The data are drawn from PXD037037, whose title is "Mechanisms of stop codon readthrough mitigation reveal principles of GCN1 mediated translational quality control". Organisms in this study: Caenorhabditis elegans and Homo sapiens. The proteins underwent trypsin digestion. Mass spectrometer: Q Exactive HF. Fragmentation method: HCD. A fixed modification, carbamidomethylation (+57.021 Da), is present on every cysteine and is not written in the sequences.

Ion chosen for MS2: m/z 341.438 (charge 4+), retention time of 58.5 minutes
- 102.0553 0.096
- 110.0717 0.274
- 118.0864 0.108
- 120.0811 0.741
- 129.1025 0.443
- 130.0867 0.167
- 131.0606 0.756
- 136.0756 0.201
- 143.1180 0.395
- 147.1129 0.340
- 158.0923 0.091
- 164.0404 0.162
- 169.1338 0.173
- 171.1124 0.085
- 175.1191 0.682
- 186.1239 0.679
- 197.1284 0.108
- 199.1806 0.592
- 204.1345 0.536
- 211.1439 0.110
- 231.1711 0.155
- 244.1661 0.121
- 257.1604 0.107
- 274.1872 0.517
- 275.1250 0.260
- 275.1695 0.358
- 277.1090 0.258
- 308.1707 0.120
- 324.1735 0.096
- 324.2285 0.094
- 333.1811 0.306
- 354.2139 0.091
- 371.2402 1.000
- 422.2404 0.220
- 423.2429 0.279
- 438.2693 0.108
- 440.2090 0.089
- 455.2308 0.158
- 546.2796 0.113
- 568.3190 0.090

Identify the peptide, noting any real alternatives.
AVHHTFEGLPVR
How sure: almost certain

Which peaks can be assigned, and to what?
Imm-E at 102.0553, Imm-H at 110.0717, Imm-F at 120.0811, a2 at 143.1180, y1-NH3 at 158.0923, PV-CO internal at 169.1338, b2 at 171.1124, y1 at 175.1191, y3 2+ at 186.1239, PV internal at 197.1284, LP internal at 211.1439, y2-NH3 at 257.1604, y2 at 274.1872, HH internal at 275.1250, b3 at 308.1707, y3-NH3 at 354.2139, y3 at 371.2402, b8 2+ at 440.2090, b5 at 546.2796

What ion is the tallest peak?
The ion observed at m/z 371.2402 is y3. It represents the last 3 residues (PVR), charge 1+.